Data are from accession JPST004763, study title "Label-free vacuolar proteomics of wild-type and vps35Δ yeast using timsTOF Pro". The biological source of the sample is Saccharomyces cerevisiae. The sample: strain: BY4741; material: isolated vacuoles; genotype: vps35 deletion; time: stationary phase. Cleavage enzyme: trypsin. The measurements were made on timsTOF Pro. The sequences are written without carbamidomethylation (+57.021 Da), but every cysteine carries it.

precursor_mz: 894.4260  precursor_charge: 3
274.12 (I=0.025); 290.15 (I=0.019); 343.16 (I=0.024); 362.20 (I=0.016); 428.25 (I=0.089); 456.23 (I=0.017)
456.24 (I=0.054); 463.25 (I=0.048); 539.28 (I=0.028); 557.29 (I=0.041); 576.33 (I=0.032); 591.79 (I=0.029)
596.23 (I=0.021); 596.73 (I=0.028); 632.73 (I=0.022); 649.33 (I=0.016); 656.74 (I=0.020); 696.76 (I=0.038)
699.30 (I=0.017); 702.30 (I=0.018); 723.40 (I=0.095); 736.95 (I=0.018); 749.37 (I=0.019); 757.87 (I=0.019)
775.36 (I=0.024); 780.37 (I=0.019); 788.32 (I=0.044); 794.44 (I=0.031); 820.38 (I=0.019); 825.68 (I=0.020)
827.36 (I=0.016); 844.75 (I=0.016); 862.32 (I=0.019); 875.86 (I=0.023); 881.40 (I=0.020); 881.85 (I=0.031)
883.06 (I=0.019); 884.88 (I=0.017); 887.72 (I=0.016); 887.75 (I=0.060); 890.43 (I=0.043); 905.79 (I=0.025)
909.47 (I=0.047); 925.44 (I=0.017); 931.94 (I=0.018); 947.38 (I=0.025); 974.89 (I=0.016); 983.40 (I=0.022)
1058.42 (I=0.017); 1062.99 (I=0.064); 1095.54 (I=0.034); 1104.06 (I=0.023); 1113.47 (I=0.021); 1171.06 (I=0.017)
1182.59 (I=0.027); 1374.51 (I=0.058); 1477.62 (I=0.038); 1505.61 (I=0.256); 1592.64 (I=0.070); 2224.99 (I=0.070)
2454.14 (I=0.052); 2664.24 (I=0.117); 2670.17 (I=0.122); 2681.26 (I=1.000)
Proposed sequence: LDNLTSCFTSMHGLTLAADTEIDR
Confidence in the match: probable, 90%
Modified residues: only the fixed ones | Molecular formula: C112H181N31O41S2 | Share of listed intensity explained: 42% | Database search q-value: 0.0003 | Neutral mass: 2680.256 Da
Peak identities:
274.12 (I=0.025) unknown; 290.15 (I=0.019) y2; 343.16 (I=0.024) b3; 362.20 (I=0.016) unknown; 428.25 (I=0.089) a4; 456.23 (I=0.017) unknown
456.24 (I=0.054) b4; 463.25 (I=0.048) unknown; 539.28 (I=0.028) b5-H2O; 557.29 (I=0.041) b5; 576.33 (I=0.032) unknown; 591.79 (I=0.029) unknown
596.23 (I=0.021) unknown; 596.73 (I=0.028) unknown; 632.73 (I=0.022) unknown; 649.33 (I=0.016) unknown; 656.74 (I=0.020) unknown; 696.76 (I=0.038) unknown
699.30 (I=0.017) unknown; 702.30 (I=0.018) unknown; 723.40 (I=0.095) unknown; 736.95 (I=0.018) unknown; 749.37 (I=0.019) unknown; 757.87 (I=0.019) unknown
775.36 (I=0.024) unknown; 780.37 (I=0.019) b14-H2O++; 788.32 (I=0.044) unknown; 794.44 (I=0.031) unknown; 820.38 (I=0.019) unknown; 825.68 (I=0.020) unknown
827.36 (I=0.016) unknown; 844.75 (I=0.016) unknown; 862.32 (I=0.019) unknown; 875.86 (I=0.023) unknown; 881.40 (I=0.020) unknown; 881.85 (I=0.031) unknown
883.06 (I=0.019) unknown; 884.88 (I=0.017) unknown; 887.72 (I=0.016) unknown; 887.75 (I=0.060) unknown; 890.43 (I=0.043) y8; 905.79 (I=0.025) unknown
909.47 (I=0.047) unknown; 925.44 (I=0.017) unknown; 931.94 (I=0.018) b17++; 947.38 (I=0.025) unknown; 974.89 (I=0.016) unknown; 983.40 (I=0.022) unknown
1058.42 (I=0.017) unknown; 1062.99 (I=0.064) y19++; 1095.54 (I=0.034) unknown; 1104.06 (I=0.023) unknown; 1113.47 (I=0.021) unknown; 1171.06 (I=0.017) unknown
1182.59 (I=0.027) unknown; 1374.51 (I=0.058) unknown; 1477.62 (I=0.038) unknown; 1505.61 (I=0.256) unknown; 1592.64 (I=0.070) unknown; 2224.99 (I=0.070) unknown
2454.14 (I=0.052) unknown; 2664.24 (I=0.117) unknown; 2670.17 (I=0.122) unknown; 2681.26 (I=1.000) prec